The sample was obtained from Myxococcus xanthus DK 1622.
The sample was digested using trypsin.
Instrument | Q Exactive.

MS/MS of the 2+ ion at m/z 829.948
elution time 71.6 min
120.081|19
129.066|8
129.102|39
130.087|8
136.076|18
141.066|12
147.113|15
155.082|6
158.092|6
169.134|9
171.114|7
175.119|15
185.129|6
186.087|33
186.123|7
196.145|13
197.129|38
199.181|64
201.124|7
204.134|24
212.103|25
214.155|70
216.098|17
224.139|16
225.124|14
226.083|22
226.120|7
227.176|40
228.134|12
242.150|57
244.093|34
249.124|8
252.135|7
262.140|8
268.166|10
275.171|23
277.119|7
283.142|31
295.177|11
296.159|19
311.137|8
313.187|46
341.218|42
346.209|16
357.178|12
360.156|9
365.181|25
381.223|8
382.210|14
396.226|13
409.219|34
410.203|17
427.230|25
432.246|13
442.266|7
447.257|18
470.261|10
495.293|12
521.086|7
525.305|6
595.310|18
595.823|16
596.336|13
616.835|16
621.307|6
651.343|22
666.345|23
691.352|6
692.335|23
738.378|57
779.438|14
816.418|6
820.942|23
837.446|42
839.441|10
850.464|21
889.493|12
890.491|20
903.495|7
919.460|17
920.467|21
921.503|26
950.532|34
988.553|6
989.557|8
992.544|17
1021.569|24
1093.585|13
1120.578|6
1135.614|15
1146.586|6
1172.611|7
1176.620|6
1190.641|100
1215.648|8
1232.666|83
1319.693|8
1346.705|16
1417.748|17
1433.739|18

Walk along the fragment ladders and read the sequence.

The precursor ion at m/z 829.948 carries charge 2+, so its neutral mass is 1657.881 Da.

y-ion series, C-terminus onward, starting at 19.018 (water plus a proton):
y1 147.113: +128.095 = K
y2 204.134: +57.021 = G
y3 275.171: +71.037 = A
y4 346.209: +71.038 = A
y5 447.257: +101.048 = T
y7 651.343: +204.086 = a gap consistent with F + G
y8 738.378: +87.035 = S
y9 837.446: +99.068 = V
y10 950.532: +113.086 = L/I
y11 1021.569: +71.037 = A
y12 1135.614: +114.045 = N
y13 1232.666: +97.052 = P
y14 1346.705: +114.039 = N
y15 1417.748: +71.043 = A
Remainder from the last y ion to MH+: 241.14 = a gap consistent with L/I + Q

Stepping through the b ions from the N-terminus, beginning from a proton (1.007):
b2 242.150: +241.143 = a gap consistent with L/I + Q
b3 313.187: +71.037 = A
b4 427.230: +114.043 = N

Putting the steps together: <241.143>ANPNALVS<204.086>TAAGK. This is not a full sequence. Any L could be I.

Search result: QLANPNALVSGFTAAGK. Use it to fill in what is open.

The gap of 241.143 is QL, calculated 241.143.
The gap of 204.086 is GF, calculated 204.090.
Its calculated mass is 1657.879 Da, and the precursor gives 1657.881.

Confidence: 99%
Peaks accounted for:
- 120.081: F immonium
- 129.066: internal AG
- 129.102: y1-18
- 130.087: y1-17
- 147.113: y1
- 158.092: internal AN-28
- 185.129: internal LA
- 186.087: internal AN
- 186.123: y2-18
- 204.134: y2
- 212.103: internal NP
- 214.155: a2
- 224.139: b2-18
- 225.124: b2-17
- 242.150: b2
- 249.124: internal FT
- 275.171: y3
- 283.142: internal ANP
- 295.177: b3-18
- 296.159: b3-17
- 313.187: b3
- 346.209: y4
- 396.226: internal LANP
- 409.219: b4-18
- 410.203: b4-17
- 427.230: b4
- 447.257: y5
- 495.293: internal PNALV
- 616.835: y13(2+)
- 651.343: y7
- 691.352: b7-18
- 692.335: b7-17
- 738.378: y8
- 820.942: prec-18(2+)
- 837.446: y9
- 950.532: y10
- 1021.569: y11
- 1135.614: y12
- 1215.648: y13-17
- 1232.666: y13
- 1346.705: y14
- 1417.748: y15